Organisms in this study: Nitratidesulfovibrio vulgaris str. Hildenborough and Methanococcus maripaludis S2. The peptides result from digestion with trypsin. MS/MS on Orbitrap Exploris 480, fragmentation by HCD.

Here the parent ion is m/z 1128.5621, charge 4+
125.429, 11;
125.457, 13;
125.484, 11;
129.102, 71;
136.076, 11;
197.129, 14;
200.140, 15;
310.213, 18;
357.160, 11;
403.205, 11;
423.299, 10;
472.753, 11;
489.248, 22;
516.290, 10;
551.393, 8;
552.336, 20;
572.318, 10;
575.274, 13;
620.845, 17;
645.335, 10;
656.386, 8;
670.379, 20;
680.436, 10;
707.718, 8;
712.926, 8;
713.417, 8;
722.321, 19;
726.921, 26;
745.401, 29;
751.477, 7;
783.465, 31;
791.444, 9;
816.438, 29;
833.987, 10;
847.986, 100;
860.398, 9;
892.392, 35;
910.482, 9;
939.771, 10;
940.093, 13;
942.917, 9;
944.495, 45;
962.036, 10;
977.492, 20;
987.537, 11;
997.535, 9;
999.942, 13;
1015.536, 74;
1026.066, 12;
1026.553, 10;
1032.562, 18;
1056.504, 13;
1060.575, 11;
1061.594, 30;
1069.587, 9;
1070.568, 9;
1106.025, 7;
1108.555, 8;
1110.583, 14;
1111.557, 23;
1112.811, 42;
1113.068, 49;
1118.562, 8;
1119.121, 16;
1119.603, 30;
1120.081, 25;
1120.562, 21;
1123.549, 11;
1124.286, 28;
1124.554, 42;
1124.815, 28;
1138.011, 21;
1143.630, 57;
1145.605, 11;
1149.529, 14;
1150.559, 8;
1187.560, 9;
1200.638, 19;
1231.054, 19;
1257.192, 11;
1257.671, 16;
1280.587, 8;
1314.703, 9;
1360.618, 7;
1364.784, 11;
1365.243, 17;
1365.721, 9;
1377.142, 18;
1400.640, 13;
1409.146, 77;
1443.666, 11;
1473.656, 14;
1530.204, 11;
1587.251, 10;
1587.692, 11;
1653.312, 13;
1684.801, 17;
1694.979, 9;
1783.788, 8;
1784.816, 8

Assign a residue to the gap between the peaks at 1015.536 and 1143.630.
Between the peaks lies a gap of 128.094, matching lysine (K), for which the residue mass is 128.095.

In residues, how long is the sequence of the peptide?
40 residues long.

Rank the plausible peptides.
* FGVRDAVAQAKPVLLEPMQSVYINTPQDYMGDGM[Oxidation]KEINNR, 0.99

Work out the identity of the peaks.
136.076 (immonium Y), 197.129 (internal PV), 200.140 (internal AK), 310.213 (internal PVL), 357.160 (internal PMQ), 403.205 (y3), 423.299 (internal PVLL), 472.753 (b9++), 489.248 (y8++), 516.290 (y4), 572.318 (b11++), 575.274 (y10++), 620.845 (b12++), 645.335 (y5), 670.379 (b13++), 722.321 (y12++), 726.921 (b14++), 745.401 (b7), 783.465 (b15++), 816.438 (b8), 847.986 (b16++), 860.398 (y15-CH4SO++), 892.392 (y15++), 939.771 (y24+++), 942.917 (y16++), 944.495 (b9), 962.036 (b18++), 977.492 (y8), 987.537 (a10), 997.535 (b10-H2O), 999.942 (y17++), 1015.536 (b10), 1026.066 (b19++), 1060.575 (b20-H2O++), 1069.587 (b20++), 1110.583 (b21-NH3++), 1119.121 (b21++), 1123.549 (y29+++), 1124.286 (parent-NH3++++), 1138.011 (y19++), 1143.630 (b11), 1149.529 (y10), 1187.560 (y20++), 1200.638 (b22++), 1231.054 (y21++), 1257.192 (b23++), 1280.587 (y11), 1360.618 (y23++), 1377.142 (y24-CH4SO++), 1400.640 (y24-NH3++), 1409.146 (y24++), 1473.656 (y25++), 1530.204 (y26++), 1684.801 (y29++), 1694.979 (b16), 1783.788 (y15)

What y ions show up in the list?
y3, y4, y5, y8, y10, y11, y12, y15, y16, y17, y19, y20, y21, y23, y24, y25, y26 and y29.